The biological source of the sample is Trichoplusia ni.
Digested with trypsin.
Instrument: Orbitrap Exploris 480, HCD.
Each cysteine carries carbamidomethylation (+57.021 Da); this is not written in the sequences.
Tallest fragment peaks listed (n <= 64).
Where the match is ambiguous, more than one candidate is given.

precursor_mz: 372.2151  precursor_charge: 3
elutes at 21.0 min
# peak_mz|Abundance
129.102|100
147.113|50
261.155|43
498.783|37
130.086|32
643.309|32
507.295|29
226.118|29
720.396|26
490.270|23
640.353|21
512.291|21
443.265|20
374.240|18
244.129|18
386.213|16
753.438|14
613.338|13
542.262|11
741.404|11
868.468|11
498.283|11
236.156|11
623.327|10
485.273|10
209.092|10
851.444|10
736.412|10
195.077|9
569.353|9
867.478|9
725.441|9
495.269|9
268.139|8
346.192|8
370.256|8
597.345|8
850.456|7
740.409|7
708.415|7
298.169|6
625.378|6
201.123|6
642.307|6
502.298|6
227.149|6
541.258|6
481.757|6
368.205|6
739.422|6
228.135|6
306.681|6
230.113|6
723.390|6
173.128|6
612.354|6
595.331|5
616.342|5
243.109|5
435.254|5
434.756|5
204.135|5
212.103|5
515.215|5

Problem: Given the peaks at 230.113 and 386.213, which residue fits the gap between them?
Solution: The spacing of 156.100 matches arginine (R), whose residue mass is 156.101.

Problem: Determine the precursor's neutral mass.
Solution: 1113.623 Da, i.e. (m/z − 1.00728) × 3.

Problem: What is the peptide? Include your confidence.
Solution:
#1 TQRINQLNK - 0.99

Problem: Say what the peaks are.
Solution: {"y(1)-H2O": 129.102, "y(1)": 147.113, "y(2)": 261.155, "y(8)-NH3++": 498.783, "y(1)-NH3": 130.086, "y(8)++": 507.295, "int(QRIN)": 512.291, "y(7)++": 443.265, "y(3)": 374.240, "y(2)-NH3": 244.129, "b(3)": 386.213, "b(5)": 613.338, "b(6)": 741.404, "y(4)-NH3": 485.273, "b(5)-H2O++": 298.169, "y(4)": 502.298, "b(3)-H2O": 368.205, "b(2)": 230.113, "b(6)-H2O": 723.390, "b(5)-H2O": 595.331, "y(5)": 616.342, "y(7)-NH3++ M+1": 435.254, "y(7)-NH3++": 434.756, "b(2)-H2O": 212.103}

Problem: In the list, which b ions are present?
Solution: b2, b3, b5 and b6.

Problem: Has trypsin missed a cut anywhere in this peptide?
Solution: 1 found, after R3.